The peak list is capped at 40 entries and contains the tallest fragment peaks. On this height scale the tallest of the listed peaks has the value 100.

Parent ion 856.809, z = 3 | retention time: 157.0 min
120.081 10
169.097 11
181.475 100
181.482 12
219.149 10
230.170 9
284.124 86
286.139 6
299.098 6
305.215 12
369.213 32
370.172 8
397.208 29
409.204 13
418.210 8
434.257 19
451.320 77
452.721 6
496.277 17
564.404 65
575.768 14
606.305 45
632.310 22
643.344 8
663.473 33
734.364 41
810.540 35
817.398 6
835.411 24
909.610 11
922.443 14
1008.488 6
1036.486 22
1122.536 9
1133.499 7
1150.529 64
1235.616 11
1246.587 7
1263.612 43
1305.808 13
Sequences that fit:
1. [TMTpro]-EGDQTSNNIPADIVFVLK[TMTpro] (prob. 0.99)
Mods: a TMTpro tag on the N-terminus and a TMTpro tag on K18; Molecular formula: C102[13C]14H188N24[15N]4O36; Monoisotopic mass: 2567.4092 Da; Bonds covered: 13 of 17; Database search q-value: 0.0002; Neutral mass: 2567.405 Da; Residues whose order the peaks leave open: G2-D3, P10-I13
Annotated peaks:
120.081 10 imm F
169.097 11 int(PA)
181.475 100 n/a
181.482 12 n/a
219.149 10 n/a
230.170 9 n/a
284.124 86 int(PAD)
286.139 6 n/a
299.098 6 n/a
305.215 12 cleaved tag
369.213 32 n/a
370.172 8 n/a
397.208 29 int(IPAD)
409.204 13 n/a
418.210 8 n/a
434.257 19 b1
451.320 77 y1
452.721 6 n/a
496.277 17 int(PADIV)
564.404 65 y2
575.768 14 n/a
606.305 45 b3
632.310 22 n/a
643.344 8 int(PADIVF)
663.473 33 y3
734.364 41 b4
810.540 35 y4
817.398 6 b5-H2O
835.411 24 b5
909.610 11 y5
922.443 14 b6
1008.488 6 a7
1036.486 22 b7
1122.536 9 a8
1133.499 7 b8-NH3
1150.529 64 b8
1235.616 11 a9
1246.587 7 b9-NH3
1263.612 43 b9
1305.808 13 y9

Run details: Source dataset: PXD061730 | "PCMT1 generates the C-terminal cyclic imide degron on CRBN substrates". Species in the dataset: Homo sapiens and Mus musculus. Sample conditions: run type: fraction series; material: hippocampus; tmt channels: wild type and Crbn knockout mice (4 each); fraction: 10. Digestion of the proteins employed trypsin. Instrument = Orbitrap Eclipse; fragmentation = HCD.